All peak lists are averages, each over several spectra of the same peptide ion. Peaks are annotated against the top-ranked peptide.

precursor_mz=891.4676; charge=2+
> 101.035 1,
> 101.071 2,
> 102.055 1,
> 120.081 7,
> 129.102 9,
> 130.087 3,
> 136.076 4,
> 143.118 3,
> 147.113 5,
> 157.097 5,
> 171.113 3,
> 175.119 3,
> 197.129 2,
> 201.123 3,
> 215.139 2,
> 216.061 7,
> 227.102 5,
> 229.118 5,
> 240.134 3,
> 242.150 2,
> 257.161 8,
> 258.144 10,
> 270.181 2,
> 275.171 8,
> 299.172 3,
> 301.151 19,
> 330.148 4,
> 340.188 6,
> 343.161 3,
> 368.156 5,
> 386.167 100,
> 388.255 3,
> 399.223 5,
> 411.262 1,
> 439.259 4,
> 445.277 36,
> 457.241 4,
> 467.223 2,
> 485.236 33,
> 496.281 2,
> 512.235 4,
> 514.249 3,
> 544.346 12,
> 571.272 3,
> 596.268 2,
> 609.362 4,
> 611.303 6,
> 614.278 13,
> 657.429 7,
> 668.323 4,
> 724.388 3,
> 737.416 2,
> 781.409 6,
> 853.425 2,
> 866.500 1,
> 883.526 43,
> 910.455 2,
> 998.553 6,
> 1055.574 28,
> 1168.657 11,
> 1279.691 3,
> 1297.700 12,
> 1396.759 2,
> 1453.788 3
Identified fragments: 101.035 is b1, 101.071 is Imm-Q, 102.055 is Imm-E, 129.102 is y1-H2O, 130.087 is y1-NH3, 143.118 is int(LG-CO), 147.113 is y1, 157.097 is int(GV), 171.113 is int(LG), 201.123 is int(DL-CO), 216.061 is b2, 227.102 is int(PE), 229.118 is int(DL), 242.150 is int(IQ), 257.161 is y2-H2O, 258.144 is y2-NH3, 270.181 is int(LGV), 275.171 is y2, 299.172 is int(GIQ), 301.151 is a3, 340.188 is int(PEL), 368.156 is b4-H2O, 386.167 is b4, 388.255 is y3, 399.223 is int(LGVE), 439.259 is int(PELV), 445.277 is y4, 457.241 is a5, 467.223 is b5-H2O, 485.236 is b5, 496.281 is int(PELVG), 544.346 is y5, 596.268 is b6-H2O, 609.362 is int(PELVGI), 614.278 is b6, 657.429 is y6, 866.500 is y8-NH3, 883.526 is y8, 998.553 is y9, 1055.574 is y10, 1168.657 is y11, 1279.691 is y12-H2O, 1297.700 is y12, 1396.759 is y13, 1453.788 is y14
What it could be:
- [Carbamyl]-GDLGVEIGDPELVGIQK (prob. 99%)
PTMs: carbamylation on the N-terminus; Explained intensity: 88%; From protein: Pyruvate kinase II (pykA, P21599); Location: 251-267; Species: Escherichia coli

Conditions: Species of origin: Escherichia coli. Dissociation method: HCD.